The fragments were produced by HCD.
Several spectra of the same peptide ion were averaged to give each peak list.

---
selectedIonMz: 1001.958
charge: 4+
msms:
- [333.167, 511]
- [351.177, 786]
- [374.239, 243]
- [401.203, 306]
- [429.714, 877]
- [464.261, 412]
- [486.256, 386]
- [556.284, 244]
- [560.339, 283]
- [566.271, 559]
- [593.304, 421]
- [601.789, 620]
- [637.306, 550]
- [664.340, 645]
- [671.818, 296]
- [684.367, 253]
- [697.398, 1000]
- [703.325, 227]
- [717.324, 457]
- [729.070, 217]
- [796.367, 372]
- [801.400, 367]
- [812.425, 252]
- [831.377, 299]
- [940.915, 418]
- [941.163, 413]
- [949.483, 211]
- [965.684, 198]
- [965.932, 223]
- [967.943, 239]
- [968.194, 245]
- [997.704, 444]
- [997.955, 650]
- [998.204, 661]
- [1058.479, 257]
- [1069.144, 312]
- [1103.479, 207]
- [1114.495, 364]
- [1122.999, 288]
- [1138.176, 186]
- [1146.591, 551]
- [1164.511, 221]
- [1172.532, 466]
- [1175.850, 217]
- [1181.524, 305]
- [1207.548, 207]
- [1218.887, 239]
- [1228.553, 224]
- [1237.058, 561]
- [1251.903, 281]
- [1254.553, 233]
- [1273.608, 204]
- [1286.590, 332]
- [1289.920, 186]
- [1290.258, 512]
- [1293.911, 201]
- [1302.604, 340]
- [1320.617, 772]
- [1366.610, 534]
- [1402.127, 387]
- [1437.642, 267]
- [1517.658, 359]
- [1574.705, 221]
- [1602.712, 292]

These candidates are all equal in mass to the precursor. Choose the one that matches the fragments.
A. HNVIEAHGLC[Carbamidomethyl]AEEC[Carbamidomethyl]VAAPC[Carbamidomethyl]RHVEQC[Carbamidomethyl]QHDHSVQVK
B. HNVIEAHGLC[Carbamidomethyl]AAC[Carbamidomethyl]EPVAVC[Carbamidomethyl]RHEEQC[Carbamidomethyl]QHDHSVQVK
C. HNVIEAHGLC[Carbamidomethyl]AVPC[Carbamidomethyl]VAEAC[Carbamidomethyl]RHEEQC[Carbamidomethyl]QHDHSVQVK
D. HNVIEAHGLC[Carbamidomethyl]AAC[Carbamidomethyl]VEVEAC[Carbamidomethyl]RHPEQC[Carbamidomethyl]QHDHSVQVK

D

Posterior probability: 99%
Peaks accounted for: 697.398 -> y6, 429.714 -> b8++, 351.177 -> b3, 998.204 -> prec-NH3++++ 13C2, 997.955 -> prec-NH3++++ 13C, 664.340 -> b6, 601.789 -> b11++, 1237.058 -> y20++, 566.271 -> b10++, 637.306 -> b12++, 1366.610 -> y22++, 1290.258 -> y33+++ 13C, 333.167 -> b3-H2O, 1172.532 -> y19++, 717.324 -> b13++, 997.704 -> prec-NH3++++, 593.304 -> b5, 464.261 -> b4, 1402.127 -> y23++, 486.256 -> b9++, 796.367 -> y13++, 801.400 -> b7, 1114.495 -> y28+++, 1517.658 -> y25++, 1286.590 -> y21++, 401.203 -> b7++, 831.377 -> b15++, 1602.712 -> y27++, 1122.999 -> y18++, 560.339 -> y5, 1251.903 -> y32+++, 1437.642 -> y24++, 1058.479 -> y17++, 812.425 -> y7, 374.239 -> y3, 1218.887 -> y31+++, 1228.553 -> y20-NH3++, 1574.705 -> y13-NH3, 949.483 -> y8, 1103.479 -> b28+++, 1207.548 -> b21++, 1273.608 -> b12, 1138.176 -> y29+++, 1289.920 -> y33+++